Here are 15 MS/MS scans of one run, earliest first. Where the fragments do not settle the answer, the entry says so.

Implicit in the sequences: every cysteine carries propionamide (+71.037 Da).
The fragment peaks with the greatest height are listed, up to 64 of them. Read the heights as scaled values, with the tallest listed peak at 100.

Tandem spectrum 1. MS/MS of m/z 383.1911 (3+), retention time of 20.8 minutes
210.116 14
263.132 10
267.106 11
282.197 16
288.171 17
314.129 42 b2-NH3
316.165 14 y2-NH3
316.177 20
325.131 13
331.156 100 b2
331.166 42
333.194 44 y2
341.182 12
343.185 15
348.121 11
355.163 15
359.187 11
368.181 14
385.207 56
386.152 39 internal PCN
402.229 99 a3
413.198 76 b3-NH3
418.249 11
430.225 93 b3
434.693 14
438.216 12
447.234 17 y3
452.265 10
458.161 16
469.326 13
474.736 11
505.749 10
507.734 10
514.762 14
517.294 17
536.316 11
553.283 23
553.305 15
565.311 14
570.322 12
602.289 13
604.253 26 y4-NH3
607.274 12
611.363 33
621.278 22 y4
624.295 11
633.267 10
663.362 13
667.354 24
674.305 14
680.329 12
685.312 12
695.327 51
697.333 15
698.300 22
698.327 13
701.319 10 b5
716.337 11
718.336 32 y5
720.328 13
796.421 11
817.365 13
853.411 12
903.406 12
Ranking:
* CRVPCNWK, probability 0.99
Molecular formula: C49H78N16O12S2; Error: +7.7 ppm; Cleavages seen: 5 of 7; Source protein: Midkine (MDK, P21741)

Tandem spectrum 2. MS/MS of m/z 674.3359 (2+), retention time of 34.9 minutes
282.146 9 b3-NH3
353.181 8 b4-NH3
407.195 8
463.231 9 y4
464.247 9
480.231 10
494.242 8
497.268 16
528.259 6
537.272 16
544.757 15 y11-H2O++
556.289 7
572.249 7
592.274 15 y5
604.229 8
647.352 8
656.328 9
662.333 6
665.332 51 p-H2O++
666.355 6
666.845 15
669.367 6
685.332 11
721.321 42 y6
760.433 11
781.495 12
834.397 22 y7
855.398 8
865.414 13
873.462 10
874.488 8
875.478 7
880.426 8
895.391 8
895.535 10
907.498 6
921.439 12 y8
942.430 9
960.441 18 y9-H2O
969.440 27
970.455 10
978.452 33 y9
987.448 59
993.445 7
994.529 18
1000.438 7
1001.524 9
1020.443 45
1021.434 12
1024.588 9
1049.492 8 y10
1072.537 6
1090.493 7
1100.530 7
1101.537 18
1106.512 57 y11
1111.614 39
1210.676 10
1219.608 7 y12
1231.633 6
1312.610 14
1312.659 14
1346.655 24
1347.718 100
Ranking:
* QLGAGSIEECAAK, probability 0.99
Molecular formula: C55H94N16O21S; Error: +5.4 ppm; Cleavages seen: 9 of 12; Source protein: Plasminogen (PLG, P00747)

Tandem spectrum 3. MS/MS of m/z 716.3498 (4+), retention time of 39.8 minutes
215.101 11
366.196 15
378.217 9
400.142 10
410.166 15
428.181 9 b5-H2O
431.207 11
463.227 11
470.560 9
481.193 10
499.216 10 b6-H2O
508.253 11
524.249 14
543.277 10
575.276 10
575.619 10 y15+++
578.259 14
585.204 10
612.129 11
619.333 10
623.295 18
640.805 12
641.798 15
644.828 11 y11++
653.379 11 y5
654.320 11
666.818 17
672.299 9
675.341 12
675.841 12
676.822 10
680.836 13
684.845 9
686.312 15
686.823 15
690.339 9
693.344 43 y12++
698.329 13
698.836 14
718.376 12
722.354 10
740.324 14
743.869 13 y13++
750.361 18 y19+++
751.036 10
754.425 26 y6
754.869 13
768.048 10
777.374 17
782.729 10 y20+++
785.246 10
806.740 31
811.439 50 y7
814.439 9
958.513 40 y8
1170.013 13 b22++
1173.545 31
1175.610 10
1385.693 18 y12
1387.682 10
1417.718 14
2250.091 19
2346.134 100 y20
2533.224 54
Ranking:
* GSSVDAPPRPCHTTPDSQFGTEHVLR, probability 0.90
Molecular formula: C121H188N38O41S; Error: +6.5 ppm; Cleavages seen: 11 of 25; Source protein: Extended synaptotagmin-1 (ESYT1, Q9BSJ8)

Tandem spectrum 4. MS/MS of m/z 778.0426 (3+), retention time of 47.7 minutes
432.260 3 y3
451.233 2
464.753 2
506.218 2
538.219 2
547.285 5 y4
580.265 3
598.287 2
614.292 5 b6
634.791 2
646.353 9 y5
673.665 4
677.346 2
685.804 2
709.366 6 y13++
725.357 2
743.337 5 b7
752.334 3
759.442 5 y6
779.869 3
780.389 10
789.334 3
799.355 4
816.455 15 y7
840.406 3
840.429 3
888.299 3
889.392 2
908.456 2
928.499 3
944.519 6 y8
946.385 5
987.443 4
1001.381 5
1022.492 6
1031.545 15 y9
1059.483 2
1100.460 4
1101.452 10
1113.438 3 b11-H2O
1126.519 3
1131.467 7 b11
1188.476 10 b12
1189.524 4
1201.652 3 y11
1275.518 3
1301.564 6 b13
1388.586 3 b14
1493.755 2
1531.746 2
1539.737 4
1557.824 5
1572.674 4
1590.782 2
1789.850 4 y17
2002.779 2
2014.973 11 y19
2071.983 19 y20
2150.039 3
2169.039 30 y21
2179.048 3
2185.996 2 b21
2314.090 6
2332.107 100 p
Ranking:
* YPGPQAEGDSEGLSQGLVDREK, probability 0.99
Molecular formula: C98H154N28O38; Error: +3.5 ppm; Cleavages seen: 17 of 21; Source protein: Chromogranin-A (CHGA, P10645)

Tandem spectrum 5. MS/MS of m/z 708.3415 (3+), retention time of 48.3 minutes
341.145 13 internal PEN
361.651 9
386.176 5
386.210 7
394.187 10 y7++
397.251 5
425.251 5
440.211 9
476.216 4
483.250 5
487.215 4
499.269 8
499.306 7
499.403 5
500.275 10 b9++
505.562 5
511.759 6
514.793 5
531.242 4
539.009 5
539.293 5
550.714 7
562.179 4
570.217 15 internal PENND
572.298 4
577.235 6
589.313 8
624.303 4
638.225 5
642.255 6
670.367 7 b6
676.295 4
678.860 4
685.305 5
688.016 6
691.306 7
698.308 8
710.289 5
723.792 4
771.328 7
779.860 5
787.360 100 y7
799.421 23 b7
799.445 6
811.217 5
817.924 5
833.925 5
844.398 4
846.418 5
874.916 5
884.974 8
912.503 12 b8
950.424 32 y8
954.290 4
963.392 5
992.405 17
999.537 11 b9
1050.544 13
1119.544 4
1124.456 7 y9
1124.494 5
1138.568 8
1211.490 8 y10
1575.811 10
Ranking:
* AKEVLEEISCYPENNDAK, probability 0.90
Molecular formula: C90H143N23O34S; Error: +6.5 ppm; Cleavages seen: 6 of 17; Source protein: Peripheral plasma membrane protein CASK (CASK, O14936)

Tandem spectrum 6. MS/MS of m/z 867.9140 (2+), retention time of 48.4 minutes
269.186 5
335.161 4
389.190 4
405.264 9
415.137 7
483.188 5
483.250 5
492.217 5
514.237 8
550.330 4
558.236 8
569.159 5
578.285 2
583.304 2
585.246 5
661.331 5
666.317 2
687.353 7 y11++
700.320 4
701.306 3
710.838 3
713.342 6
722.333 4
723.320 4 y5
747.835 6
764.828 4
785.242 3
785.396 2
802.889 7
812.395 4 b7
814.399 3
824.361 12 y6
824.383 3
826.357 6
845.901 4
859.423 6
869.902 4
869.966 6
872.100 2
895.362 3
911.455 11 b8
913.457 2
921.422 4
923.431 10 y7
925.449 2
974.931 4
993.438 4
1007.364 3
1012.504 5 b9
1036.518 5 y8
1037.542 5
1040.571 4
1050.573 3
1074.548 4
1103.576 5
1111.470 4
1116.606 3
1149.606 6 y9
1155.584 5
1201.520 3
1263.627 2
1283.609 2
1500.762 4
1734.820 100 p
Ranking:
* MTESHLLVTCDCLK, probability 0.90
Molecular formula: C72H123N19O24S3; Error: -0.9 ppm; Cleavages seen: 6 of 13; Source protein: DCC-interacting protein 13-alpha (APPL1, Q9UKG1)

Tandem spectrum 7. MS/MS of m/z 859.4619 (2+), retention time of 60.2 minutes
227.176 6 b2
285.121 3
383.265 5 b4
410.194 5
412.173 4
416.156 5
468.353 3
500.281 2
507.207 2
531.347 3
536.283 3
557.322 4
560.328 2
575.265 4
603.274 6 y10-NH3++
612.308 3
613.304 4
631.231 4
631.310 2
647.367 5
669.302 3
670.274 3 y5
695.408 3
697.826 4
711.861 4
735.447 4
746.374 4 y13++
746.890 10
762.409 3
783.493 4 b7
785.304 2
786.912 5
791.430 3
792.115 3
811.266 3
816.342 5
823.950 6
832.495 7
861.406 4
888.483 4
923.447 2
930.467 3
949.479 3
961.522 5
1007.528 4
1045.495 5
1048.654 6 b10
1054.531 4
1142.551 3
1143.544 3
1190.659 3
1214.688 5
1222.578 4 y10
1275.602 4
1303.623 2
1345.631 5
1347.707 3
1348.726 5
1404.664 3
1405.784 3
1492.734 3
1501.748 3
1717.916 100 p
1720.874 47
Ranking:
* LIVGLMRPPAYCDAK, probability 0.90
Molecular formula: C77H128N20O20S2; Error: +2.2 ppm; Cleavages seen: 5 of 14; Source protein: Annexin A6 (ANXA6, P08133)

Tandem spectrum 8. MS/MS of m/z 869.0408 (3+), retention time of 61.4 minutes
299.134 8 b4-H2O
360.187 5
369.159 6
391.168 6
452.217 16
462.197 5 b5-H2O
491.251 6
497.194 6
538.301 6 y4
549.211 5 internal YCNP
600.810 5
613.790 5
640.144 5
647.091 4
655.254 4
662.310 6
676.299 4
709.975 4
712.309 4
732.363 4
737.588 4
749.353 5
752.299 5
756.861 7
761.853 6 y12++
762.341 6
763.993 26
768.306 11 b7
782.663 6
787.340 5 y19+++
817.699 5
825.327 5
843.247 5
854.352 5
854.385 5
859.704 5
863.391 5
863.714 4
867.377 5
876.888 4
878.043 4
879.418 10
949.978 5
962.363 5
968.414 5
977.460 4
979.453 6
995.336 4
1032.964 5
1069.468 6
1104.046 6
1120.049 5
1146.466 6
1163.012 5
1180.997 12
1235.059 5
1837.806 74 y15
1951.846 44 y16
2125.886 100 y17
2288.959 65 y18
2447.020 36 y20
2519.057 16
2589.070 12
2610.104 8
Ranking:
* SASAYCNPSMQAEMHMEQSLYR, probability 0.90
Molecular formula: C107H165N31O37S4; Error: +5.4 ppm; Cleavages seen: 8 of 21; Source protein: Sickle tail protein homolog (KIAA1217, Q5T5P2)

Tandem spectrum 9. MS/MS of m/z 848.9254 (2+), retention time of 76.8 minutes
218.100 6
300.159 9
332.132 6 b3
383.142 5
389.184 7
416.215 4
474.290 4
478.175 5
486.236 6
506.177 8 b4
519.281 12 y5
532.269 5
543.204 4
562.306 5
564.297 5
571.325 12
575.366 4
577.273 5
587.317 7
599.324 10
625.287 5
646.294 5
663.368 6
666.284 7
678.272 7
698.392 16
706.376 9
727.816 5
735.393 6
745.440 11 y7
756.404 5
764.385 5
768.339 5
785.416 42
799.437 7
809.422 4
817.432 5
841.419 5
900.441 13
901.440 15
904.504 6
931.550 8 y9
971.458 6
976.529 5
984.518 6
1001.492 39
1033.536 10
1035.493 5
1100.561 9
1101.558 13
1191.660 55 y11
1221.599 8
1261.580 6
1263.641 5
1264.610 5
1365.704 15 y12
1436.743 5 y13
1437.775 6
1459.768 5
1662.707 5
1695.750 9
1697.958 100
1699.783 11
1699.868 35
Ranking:
* EMACPYSVLISGDIK, probability 0.90
Molecular formula: C74H121N17O24S2; Error: +8.9 ppm; Cleavages seen: 6 of 14; Source protein: Protein FAM98B (FAM98B, Q52LJ0)

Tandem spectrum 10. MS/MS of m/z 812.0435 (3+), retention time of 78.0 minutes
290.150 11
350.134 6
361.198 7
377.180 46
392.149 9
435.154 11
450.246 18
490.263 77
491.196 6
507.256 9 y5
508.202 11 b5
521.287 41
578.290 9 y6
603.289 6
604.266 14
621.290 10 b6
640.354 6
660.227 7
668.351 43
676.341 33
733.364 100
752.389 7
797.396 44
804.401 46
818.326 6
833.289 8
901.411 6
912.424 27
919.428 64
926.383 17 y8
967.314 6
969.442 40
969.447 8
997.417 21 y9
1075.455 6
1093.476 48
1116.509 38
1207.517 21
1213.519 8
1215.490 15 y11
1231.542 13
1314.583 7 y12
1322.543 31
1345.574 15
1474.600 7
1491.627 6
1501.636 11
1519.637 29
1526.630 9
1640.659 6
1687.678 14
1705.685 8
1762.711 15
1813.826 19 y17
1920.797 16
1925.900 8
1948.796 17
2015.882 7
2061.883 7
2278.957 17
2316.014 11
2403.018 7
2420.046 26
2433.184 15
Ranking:
* SAYDALPSTTIVSMACCASGSTR, probability 0.90
Molecular formula: C99H164N28O37S3; Error: +4.6 ppm; Cleavages seen: 8 of 22; Source protein: Glycogen debranching enzyme (AGL, P35573)

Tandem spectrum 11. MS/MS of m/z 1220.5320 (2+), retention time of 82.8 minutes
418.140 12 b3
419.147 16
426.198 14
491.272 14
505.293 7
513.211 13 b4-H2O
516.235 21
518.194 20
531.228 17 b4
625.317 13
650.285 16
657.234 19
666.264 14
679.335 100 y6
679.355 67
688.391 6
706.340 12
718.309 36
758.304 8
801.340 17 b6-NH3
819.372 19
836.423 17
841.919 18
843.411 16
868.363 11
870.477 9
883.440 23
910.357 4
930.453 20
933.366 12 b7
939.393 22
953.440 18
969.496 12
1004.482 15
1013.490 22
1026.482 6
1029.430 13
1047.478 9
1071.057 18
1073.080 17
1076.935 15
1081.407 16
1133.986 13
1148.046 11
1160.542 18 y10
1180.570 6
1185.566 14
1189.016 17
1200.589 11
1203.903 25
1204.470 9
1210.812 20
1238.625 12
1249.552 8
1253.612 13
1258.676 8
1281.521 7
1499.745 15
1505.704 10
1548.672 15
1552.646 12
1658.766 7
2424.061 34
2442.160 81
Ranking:
* NECLWTDM(+15.99)LSNFGYPGYQSK, probability 0.90
Molecular formula: C108H154N26O35S2; Error: -0.7 ppm; Cleavages seen: 5 of 19; Source protein: Metalloproteinase inhibitor 3 (TIMP3, P35625)

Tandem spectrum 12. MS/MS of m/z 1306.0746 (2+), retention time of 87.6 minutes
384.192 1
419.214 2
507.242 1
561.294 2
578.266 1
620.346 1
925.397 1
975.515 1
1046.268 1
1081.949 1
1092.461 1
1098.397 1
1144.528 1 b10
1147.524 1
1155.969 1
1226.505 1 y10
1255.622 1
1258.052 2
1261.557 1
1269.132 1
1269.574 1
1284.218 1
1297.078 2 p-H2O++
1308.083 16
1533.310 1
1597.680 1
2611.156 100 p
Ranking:
* SVNLDQWTAEQIQCMQDMGNTK, probability 0.60

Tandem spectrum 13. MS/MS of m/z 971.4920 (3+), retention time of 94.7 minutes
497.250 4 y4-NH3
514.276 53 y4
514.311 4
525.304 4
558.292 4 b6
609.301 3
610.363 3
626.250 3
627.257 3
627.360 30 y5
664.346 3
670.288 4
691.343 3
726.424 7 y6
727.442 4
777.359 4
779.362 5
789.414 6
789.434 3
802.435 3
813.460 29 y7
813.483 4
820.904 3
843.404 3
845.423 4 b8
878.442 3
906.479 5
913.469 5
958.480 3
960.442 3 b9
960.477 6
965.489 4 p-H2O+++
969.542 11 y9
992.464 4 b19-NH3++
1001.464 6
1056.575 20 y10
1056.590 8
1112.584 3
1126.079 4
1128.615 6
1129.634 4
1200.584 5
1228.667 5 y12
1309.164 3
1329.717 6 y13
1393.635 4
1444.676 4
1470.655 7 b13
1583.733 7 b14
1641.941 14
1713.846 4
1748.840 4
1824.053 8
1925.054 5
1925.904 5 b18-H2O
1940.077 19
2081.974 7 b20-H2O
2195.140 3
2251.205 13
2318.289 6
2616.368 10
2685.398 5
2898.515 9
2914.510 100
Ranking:
* DKASGVCIDSEFFLTTASGVSVLPQNR, probability 0.90
Molecular formula: C126H202N34O43S; Error: +5.4 ppm; Cleavages seen: 12 of 26; Source protein: Secernin-1 (SCRN1, Q12765)

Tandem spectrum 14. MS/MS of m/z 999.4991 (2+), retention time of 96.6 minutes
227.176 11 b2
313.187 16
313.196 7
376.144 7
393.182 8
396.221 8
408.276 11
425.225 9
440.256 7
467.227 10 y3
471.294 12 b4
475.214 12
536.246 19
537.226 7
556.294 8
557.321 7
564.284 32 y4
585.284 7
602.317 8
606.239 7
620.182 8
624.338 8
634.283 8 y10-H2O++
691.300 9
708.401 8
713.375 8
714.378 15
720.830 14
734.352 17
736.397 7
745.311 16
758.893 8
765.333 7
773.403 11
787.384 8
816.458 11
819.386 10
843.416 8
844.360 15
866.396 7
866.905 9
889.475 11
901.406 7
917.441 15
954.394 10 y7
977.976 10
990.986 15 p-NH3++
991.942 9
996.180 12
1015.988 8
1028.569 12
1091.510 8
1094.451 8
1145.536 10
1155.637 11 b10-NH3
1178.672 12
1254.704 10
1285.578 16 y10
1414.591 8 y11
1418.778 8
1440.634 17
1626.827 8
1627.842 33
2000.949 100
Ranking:
* LLMLIEMSLQM(+15.99)DPEYR, probability 0.85
* LLMLIEM(+15.99)SLQMDPEYR, probability 0.05
Molecular formula: C87H144N20O27S3; Error: +8.2 ppm; Cleavages seen: 7 of 15; Source protein: Vesicle-fusing ATPase (NSF, P46459)

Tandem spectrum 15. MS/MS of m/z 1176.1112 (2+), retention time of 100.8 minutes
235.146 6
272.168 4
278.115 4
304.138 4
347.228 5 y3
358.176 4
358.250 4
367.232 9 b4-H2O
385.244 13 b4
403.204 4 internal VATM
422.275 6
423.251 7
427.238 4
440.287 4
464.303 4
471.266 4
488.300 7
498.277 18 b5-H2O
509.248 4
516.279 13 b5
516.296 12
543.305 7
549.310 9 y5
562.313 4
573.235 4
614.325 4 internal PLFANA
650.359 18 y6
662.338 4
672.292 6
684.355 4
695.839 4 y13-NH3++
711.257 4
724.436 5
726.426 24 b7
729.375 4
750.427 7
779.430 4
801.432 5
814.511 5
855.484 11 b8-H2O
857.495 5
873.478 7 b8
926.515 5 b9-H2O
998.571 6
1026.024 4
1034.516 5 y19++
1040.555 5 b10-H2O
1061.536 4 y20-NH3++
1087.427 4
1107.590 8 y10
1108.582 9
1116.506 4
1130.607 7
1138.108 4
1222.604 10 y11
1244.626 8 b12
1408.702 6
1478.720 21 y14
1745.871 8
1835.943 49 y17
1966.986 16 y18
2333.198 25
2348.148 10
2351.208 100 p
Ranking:
* LVATMPLFANADPNFVTAMLSK, probability 0.90
Molecular formula: C107H171N25O30S2; Error: +0.6 ppm; Cleavages seen: 10 of 21; Source protein: Potassium/sodium hyperpolarization-activated cyclic nucleotide-gated channel 1 (HCN1, O60741)

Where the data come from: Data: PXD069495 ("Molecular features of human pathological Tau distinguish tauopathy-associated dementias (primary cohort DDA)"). Material from Homo sapiens was analysed. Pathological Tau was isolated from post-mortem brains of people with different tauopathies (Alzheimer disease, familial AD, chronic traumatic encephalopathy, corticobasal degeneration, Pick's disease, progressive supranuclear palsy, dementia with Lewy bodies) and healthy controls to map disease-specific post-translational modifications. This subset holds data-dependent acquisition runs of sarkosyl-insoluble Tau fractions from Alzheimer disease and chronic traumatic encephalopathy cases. Sample conditions: material: cerebral cortex; clinical group: Alzheimer disease; extract: sarkosyl-insoluble fraction. Protein digestion was performed with trypsin. Mass spectrometer: timsTOF Pro.